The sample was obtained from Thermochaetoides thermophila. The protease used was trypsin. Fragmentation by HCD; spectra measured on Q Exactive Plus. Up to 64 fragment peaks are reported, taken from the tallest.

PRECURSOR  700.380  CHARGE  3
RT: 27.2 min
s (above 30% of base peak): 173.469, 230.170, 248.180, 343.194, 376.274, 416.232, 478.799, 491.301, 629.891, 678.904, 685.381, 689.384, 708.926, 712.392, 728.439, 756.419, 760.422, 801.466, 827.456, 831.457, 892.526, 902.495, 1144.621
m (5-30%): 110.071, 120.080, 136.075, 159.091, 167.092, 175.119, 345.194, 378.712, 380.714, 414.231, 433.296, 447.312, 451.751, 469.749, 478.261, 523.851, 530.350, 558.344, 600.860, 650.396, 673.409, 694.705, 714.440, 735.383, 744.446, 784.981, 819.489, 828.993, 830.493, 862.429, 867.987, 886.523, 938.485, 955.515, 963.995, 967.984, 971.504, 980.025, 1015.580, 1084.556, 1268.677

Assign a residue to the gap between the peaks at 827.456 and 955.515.
For a gap of 128.059, the match is glutamine (Q), with residue mass 128.059.

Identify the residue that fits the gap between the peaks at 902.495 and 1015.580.
Spacing 113.085 -> leucine or isoleucine (L/I), residue mass 113.084.

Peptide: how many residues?
Peptide length = 15 residues.

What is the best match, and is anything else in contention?
(+229.16)-NTLMAAALEQAAH(+57.02)DK(+229.16), probability 90%

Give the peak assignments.
902.50 (b7), 376.27 (y1), 230.17 (whole tag), 685.38 (y3), 756.42 (y4), 343.19 (y3++), 831.46 (b6), 491.30 (y2), 827.46 (y5), 760.42 (b5), 689.38 (b4), 1144.62 (b9), 1015.58 (b8), 694.71 (p-NH3+++), 414.23 (y5++), 558.34 (b3), 378.71 (y4++), 1084.56 (y7), 110.07 (Imm-H), 955.52 (y6), 938.49 (y6-NH3), 469.75 (y6-NH3++), 530.35 (a3), 862.43 (b14++), 478.26 (y6++), 1268.68 (y9)

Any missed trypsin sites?
No.

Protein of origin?
NADH-ubiquinone oxidoreductase-like protein (CTHT_0009140, G0S086, Chaetomium thermophilum), residues 64 to 78.

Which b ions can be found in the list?
b3, b4, b5, b6, b7, b8, b9 and b14.